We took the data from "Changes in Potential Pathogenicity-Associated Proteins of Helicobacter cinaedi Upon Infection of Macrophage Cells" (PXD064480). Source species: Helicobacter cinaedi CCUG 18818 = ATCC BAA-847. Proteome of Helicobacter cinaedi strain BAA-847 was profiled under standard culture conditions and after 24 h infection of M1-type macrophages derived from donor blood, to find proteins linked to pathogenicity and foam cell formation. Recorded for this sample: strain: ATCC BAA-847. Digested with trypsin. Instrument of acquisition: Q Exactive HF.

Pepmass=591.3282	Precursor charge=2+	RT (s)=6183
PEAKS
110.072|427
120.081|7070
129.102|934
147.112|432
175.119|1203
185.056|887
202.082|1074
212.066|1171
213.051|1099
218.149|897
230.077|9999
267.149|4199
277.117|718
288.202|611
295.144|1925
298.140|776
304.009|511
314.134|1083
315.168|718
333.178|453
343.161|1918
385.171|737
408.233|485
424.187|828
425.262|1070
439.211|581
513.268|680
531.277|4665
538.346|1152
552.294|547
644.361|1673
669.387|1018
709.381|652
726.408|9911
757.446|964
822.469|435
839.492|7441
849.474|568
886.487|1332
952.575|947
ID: DNILGMIHIR, confident
PTMs: none
Molecular formula: C51H88N16O14S
Theoretical neutral mass: 1180.6387 Da
Share of listed intensity explained: 58%
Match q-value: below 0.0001
Protein match: Magnesium and cobalt efflux protein (corC, A0AAI8MML5)
Residues: 263-272
Labelled peaks: imm H at 110.072; y1 at 175.119; a2 at 202.082; b2-18 at 212.066; b2-17 at 213.051; b2 at 230.077; y2 at 288.202; a3 at 315.168; b3 at 343.161; y3-17 at 408.233; y3 at 425.262; int GMIH at 439.211; b5 at 513.268; y4 at 538.346; y5 at 669.387; y6-17 at 709.381; y6 at 726.408; y7-17 at 822.469; y7 at 839.492; y8 at 952.575